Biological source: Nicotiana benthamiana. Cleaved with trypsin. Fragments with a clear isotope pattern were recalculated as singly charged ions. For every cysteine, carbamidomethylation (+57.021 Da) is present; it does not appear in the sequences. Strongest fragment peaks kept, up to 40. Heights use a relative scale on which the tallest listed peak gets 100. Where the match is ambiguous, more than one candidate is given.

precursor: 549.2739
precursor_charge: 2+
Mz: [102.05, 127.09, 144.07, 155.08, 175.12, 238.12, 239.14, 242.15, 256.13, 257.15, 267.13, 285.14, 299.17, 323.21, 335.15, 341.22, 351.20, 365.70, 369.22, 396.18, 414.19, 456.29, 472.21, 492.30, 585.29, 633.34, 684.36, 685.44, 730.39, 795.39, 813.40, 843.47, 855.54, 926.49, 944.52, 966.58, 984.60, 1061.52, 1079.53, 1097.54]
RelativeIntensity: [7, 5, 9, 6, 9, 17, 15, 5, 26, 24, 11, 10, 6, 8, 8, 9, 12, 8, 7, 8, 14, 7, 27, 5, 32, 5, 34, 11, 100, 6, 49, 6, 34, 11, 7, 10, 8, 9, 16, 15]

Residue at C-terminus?
Arginine [R].

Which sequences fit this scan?
[Acetyl]-ELEVIHCR [85%] or none of these [15%]

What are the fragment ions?
102.05 -> imm. E; 144.07 -> a1; 175.12 -> y1; 257.15 -> a2; 267.13 -> b2-18; 285.14 -> b2; 335.15 -> y2; 396.18 -> b3-18; 414.19 -> b3; 472.21 -> y3; 585.29 -> y4; 684.36 -> y5; 795.39 -> y6-18; 813.40 -> y6; 926.49 -> y7; 1097.54 -> precursor